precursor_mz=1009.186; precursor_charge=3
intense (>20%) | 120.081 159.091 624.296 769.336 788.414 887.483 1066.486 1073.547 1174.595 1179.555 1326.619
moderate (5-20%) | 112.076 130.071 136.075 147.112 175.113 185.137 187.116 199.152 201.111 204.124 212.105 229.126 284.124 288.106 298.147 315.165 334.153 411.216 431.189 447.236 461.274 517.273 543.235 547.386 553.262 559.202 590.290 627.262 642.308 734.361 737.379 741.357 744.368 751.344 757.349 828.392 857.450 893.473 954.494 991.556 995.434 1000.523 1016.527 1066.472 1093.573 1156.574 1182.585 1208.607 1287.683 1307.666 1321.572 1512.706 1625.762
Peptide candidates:
  AADGDEPLPEAIFWLLLTGEVPTESQVK 0.99
Molecular formula: C138H213N31O45
Share of listed intensity explained: 58%
Backbone bonds with an ion: 15 of 27
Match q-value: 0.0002
Precursor neutral mass: 3024.536 Da
Order taken from the database: A1-E6, P7-L8, P9-E10, P22-E24, S25-V27
Assignments:
120.08,imm F
147.11,y1
159.09,imm W
315.17,internal SQV
334.15,internal FW
447.24,internal IFW
461.27,y4
559.20,b6
642.31,internal PTESQV
744.37,internal PEAIFW
769.34,b8
788.41,y7
887.48,y8
995.43,b10
1016.53,y9
1066.47,b11
1073.55,y10
1156.57,y11-H2O
1174.60,y11
1179.56,b12
1287.68,y12
1326.62,b13
1512.71,b14

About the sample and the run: The protein sample was treated with trypsin for digestion.